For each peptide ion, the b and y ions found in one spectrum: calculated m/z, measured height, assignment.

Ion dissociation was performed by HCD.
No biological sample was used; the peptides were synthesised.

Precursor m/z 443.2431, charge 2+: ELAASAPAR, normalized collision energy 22
175.119 1 y1
207.627 1 y4^2+
243.134 27 b2
246.156 1 y2
251.143 2 y5^2+
286.661 7 y6^2+
314.171 12 b3
322.180 8 y7^2+
343.209 37 y3
378.722 3 y8^2+
385.208 5 b4
414.246 37 y4
472.240 2 b5
501.278 100 y5
543.277 1 b6
572.315 53 y6
643.352 80 y7
756.436 1 y8

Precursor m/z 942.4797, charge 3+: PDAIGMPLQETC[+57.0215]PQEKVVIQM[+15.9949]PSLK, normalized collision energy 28
147.113 2 y1
213.087 18 b2
284.124 60 b3
397.208 23 b4
444.282 18 y4
454.230 13 b5
585.270 39 b6
591.317 2 y5
719.376 6 y6
756.926 7 y13^2+
795.407 5 b8
832.460 8 y7
836.942 4 y14^2+
887.466 8 y15^2+
923.466 4 b9
931.528 10 y8
947.956 4 b17^2+
951.987 6 y16^2+
1016.016 7 y17^2+
1030.597 5 y9
1052.508 4 b10
1072.558 4 y18^2+
1121.084 100 y19^2+
1153.556 3 b11
1158.692 3 y10
1186.605 12 y20^2+
1215.115 43 y21^2+
1271.657 6 y22^2+
1307.176 5 y23^2+
1512.845 6 y13

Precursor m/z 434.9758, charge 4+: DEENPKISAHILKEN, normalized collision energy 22
133.061 9 y1
245.077 12 b2
377.216 2 y6^2+
417.247 13 y11^3+
455.261 16 y12^3+
456.251 6 y8^2+
492.600 37 b13^3+
498.275 100 y13^3+
503.282 7 y4
512.793 12 y9^2+
535.614 12 b14^3+
541.290 20 y14^3+
561.265 3 b10^2+
616.366 4 y5
625.367 10 y11^2+

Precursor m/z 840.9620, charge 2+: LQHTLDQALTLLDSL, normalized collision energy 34
110.071 45 imm. H
132.102 50 y1
219.134 98 y2
242.150 60 b2
334.161 22 y3
379.209 47 b3
418.717 17 b7^2+
454.235 56 b8^2+
480.257 44 b4
510.777 24 b9^2+
561.301 29 b10^2+
593.341 47 b5
708.367 37 b6
836.426 62 b7
907.463 100 b8
1020.547 45 b9
1121.595 57 b10
1234.679 40 b11
1347.763 24 b12

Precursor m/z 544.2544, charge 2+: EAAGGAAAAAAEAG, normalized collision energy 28
147.076 100 y2
201.087 80 b2
272.124 46 b3
276.119 15 y3
329.146 5 b4
347.156 8 y4
418.193 5 y5
457.204 7 b6
528.241 20 b7
599.278 36 b8
670.315 70 b9
741.353 89 b10
812.390 59 b11
941.432 34 b12

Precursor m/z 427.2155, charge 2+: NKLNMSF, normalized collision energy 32
166.086 100 y1
243.145 15 b2
253.118 33 y2
356.229 12 b3
470.272 40 b4
601.313 17 b5
688.345 4 b6
739.381 1 y6

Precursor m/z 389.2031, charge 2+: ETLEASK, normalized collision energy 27
147.113 63 y1
234.145 59 y2
274.158 20 y5^2+
305.182 94 y3
434.225 100 y4
547.309 64 y5

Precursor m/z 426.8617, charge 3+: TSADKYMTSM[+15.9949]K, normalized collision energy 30
147.113 57 y1
189.087 72 b2
241.618 3 y4^2+
294.148 32 y2
381.180 46 y3
452.717 52 y7^2+
482.228 100 y4
503.246 5 b5
510.230 49 y8^2+
545.749 78 y9^2+
589.265 91 y10^2+
613.268 92 y5
666.309 19 b6
776.332 98 y6
797.350 13 b7
898.398 4 b8
904.427 13 y7
1019.454 11 y8

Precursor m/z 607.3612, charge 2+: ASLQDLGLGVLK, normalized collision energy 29
147.113 40 y1
159.076 19 b2
260.197 38 y2
400.219 11 b4
416.287 22 y4
471.785 17 y9^2+
528.327 37 y10^2+
571.843 7 y11^2+
586.392 66 y6
699.476 28 y7
798.436 10 b8
814.503 100 y8
855.457 10 b9
942.562 68 y9

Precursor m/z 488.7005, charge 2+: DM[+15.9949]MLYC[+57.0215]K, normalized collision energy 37
147.113 42 y1
263.070 67 b2
307.143 100 y2
394.110 12 b3
470.207 48 y3
583.291 27 y4
714.331 14 y5

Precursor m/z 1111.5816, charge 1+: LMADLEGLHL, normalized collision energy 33
245.132 9 b2
269.161 100 y2
431.196 20 b4
439.266 27 y4
544.280 10 b5
681.393 17 y6
730.344 19 b7
980.487 19 b9